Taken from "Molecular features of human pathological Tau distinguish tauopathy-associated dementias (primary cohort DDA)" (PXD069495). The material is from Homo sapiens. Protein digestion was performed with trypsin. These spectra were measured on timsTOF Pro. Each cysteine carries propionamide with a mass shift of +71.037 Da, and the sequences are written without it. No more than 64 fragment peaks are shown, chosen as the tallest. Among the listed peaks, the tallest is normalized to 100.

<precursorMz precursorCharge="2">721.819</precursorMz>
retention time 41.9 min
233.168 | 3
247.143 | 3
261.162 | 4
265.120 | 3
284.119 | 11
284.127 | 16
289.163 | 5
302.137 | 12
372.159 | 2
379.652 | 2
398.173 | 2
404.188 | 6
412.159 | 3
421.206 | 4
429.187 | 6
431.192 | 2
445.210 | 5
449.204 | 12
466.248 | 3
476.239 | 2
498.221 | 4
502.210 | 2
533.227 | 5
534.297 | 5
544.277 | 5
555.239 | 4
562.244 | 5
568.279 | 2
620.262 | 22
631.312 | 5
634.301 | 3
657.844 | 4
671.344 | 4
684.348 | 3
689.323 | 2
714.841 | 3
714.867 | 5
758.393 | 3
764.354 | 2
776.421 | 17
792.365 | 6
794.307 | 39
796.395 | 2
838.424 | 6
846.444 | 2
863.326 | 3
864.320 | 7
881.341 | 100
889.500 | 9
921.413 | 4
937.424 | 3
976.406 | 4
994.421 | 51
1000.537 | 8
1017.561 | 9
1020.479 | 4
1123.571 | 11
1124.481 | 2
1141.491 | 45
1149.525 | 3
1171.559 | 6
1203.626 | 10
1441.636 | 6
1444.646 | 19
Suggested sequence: DSVFLSCSEDNR
Confidence in the match: 99%
Not ruled out: -
Mods: only the fixed ones; Formula: C58H91N17O24S; Share of listed intensity explained: 61%; Protein match: Methylosome protein WDR77 (WDR77, Q9BQA1); Residues: 180-191; Order not shown by the fragments: D1-V3, N11-R12
Annotated peaks: 247.143 -> int VF; 284.127 -> b3-18; 289.163 -> y2; 302.137 -> b3; 404.188 -> y3; 421.206 -> a4; 431.192 -> b4-18; 449.204 -> b4; 533.227 -> y4; 544.277 -> b5-18; 562.244 -> y9-18^2; 620.262 -> y5; 631.312 -> b6-18; 794.307 -> y6; 863.326 -> y7-18; 864.320 -> y7-17; 881.341 -> y7; 976.406 -> y8-18; 994.421 -> y8; 1141.491 -> y9